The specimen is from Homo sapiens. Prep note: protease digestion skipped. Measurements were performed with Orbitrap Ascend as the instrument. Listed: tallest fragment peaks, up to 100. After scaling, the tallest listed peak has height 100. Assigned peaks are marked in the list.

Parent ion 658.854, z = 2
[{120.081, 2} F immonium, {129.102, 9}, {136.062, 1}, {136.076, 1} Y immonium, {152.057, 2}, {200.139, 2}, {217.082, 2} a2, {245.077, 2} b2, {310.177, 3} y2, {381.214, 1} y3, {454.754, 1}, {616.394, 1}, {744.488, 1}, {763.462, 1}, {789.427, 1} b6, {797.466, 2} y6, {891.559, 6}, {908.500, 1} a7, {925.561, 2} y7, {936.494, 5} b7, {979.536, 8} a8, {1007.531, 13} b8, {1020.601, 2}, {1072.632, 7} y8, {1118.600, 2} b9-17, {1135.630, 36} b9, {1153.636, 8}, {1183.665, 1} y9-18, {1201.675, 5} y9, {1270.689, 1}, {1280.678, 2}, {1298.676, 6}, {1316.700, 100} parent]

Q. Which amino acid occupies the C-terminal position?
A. Tyrosine (Y).

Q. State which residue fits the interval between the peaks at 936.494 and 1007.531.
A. The distance between the peaks is 71.037, which fits the residue mass of alanine (A), 71.037.

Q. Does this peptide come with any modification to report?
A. No, nothing to report.

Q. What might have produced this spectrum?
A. DEFKRLFAKY 0.99